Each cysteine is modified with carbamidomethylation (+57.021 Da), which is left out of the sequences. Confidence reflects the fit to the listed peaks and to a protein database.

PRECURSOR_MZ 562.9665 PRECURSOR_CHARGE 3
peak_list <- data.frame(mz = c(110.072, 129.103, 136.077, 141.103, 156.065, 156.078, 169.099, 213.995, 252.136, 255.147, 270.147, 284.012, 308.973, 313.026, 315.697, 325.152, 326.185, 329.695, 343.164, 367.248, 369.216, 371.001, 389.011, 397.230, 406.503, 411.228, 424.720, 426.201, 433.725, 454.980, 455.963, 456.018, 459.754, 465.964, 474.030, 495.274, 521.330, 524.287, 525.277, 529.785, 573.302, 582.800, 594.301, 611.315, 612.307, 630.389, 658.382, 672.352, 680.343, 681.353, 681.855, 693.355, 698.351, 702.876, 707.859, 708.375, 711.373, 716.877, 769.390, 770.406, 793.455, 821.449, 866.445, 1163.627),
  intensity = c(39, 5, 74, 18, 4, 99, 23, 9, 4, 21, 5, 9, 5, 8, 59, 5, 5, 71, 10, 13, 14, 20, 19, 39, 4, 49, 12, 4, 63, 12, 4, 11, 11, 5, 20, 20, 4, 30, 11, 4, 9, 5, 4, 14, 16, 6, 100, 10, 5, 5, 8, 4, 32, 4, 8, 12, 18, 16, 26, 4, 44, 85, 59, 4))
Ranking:
1. PIRPGHYPASSPTAVH [very high, 99%]
Mass error: +8.2 ppm
Backbone bonds with an ion: 10 of 15
Protein match: Kinesin heavy chain isoform 5C (KIF5C, O60282)
Residues: 925-940
Protein's organism: Homo sapiens
Stretches of unproven order: P1-R3, P4-H6, P12-T13
Fragment matches: immonium H 110.072, immonium Y 136.077, internal PA-28 141.103, y1 156.078, internal PA 169.099, internal PTA-18 252.136, y2 255.147, internal PTA 270.147, y3 326.185, b6^2 329.695, internal PASS 343.164, b3 367.248, internal PTAV 369.216, b7^2 411.228, y9-18^2 424.720, y9^2 433.725, b8^2 459.754, b9^2 495.274, y5 524.287, b10-18^2 529.785, b11-18^2 573.302, y6 611.315, a6 630.389, b6 658.382, b13-18^2 672.352, y7-18 680.343, b13^2 681.353, b13^2 iso1 681.855, y7 698.351, b14^2 716.877, y8 769.390, a7 793.455, b7 821.449, y9 866.445

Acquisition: The biological material was derived from Homo sapiens. Fragmentation = HCD.